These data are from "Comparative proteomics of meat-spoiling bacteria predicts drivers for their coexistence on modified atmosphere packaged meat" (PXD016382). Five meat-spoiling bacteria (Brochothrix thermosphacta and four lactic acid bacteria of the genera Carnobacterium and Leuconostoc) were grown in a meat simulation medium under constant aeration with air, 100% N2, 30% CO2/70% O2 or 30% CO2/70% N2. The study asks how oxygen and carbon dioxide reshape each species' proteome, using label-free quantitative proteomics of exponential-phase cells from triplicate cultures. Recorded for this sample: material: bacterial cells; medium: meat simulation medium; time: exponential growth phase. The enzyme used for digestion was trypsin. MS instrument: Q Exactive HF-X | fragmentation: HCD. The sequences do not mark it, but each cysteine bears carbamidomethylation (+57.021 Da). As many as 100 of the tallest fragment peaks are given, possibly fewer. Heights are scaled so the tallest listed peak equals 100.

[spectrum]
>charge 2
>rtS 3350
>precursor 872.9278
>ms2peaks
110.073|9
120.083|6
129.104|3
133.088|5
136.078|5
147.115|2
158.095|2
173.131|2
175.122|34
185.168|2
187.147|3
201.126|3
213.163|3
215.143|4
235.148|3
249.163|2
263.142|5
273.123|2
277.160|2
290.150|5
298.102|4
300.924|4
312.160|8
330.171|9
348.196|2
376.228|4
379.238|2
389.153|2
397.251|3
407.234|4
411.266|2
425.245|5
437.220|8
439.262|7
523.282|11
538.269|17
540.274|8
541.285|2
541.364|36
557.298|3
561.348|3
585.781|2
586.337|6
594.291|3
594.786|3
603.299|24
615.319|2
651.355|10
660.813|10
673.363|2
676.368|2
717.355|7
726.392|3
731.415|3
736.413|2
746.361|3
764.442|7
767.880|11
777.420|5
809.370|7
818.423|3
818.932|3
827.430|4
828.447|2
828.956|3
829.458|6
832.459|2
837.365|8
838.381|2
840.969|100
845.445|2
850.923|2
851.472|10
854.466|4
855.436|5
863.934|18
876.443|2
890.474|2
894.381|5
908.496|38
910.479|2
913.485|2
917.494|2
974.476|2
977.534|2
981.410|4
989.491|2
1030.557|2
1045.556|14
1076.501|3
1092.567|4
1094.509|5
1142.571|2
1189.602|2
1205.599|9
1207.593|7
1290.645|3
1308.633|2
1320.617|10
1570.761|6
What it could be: {"[-17.0265]-QVTLDCHGSLLTFDR": "high, 90%"}
Calculated mass: 1743.8250 Da
Precursor mass error: +9.2 ppm
Explained intensity: 54%
Bond coverage: 13 of 14
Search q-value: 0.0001
Protein: Component of the preprotein translocase (yajC, A0A291BVQ8)
Residues: 59-73
Peak annotations: immonium H at 110.07; immonium F at 120.08; y1-NH3 at 158.10; internal VT-CO at 173.13; y1 at 175.12; internal TL-CO at 187.15; internal VT at 201.13; internal TL at 215.14; y2-NH3 at 273.12; y2 at 290.15; internal CH at 298.10; b3 at 312.16; internal TLD at 330.17; internal LDC at 389.15; a4 at 397.25; b4-H2O at 407.23; b4 at 425.25; y3 at 437.22; y9 2+ at 523.28; y4 at 538.27; b5 at 540.27; y10-H2O 2+ at 594.29; y10-NH3 2+ at 594.79; y10 2+ at 603.30; y5 at 651.36; y11 2+ at 660.81; y12 2+ at 717.36; y6 at 764.44; y13 2+ at 767.88; a7 at 809.37; b7 at 837.37; y7 at 851.47; parent-H2O 2+ at 863.93; b8 at 894.38; y8 at 908.50; y9 at 1045.56; b10-H2O at 1076.50; b10 at 1094.51; y10 at 1205.60; b11 at 1207.59; b12 at 1308.63; y11 at 1320.62